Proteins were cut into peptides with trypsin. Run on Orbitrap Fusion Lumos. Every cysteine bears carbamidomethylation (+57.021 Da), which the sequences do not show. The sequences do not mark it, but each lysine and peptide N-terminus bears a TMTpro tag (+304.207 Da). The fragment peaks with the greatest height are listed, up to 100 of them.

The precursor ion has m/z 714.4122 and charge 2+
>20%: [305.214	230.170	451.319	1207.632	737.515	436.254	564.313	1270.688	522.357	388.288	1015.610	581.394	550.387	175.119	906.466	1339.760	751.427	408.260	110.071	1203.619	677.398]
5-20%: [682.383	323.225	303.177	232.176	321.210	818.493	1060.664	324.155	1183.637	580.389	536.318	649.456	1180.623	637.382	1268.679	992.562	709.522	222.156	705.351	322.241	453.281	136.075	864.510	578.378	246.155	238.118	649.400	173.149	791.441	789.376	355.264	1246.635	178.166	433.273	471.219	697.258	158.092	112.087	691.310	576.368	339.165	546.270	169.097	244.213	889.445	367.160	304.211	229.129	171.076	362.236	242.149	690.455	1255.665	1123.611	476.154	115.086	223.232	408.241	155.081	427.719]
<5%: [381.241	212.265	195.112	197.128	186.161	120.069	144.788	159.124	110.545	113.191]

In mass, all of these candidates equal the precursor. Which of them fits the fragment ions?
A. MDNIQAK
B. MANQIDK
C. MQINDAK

Which one? C, MQINDAK.

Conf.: firm
Labelled peaks: 305.214 intact tag | 408.260 a(1)+ | 436.254 b(1)+ | 451.319 y(1)+ | 471.219 internal-QIND | 522.357 y(2)+ | 536.318 a(2)+ | 564.313 b(2)+ | 637.382 y(3)+ | 649.400 a(3)+ | 677.398 b(3)+ | 751.427 y(4)+ | 791.441 b(4)+ | 864.510 y(5)+ | 889.445 b(5)-NH3+ | 906.466 b(5)+ | 992.562 y(6)+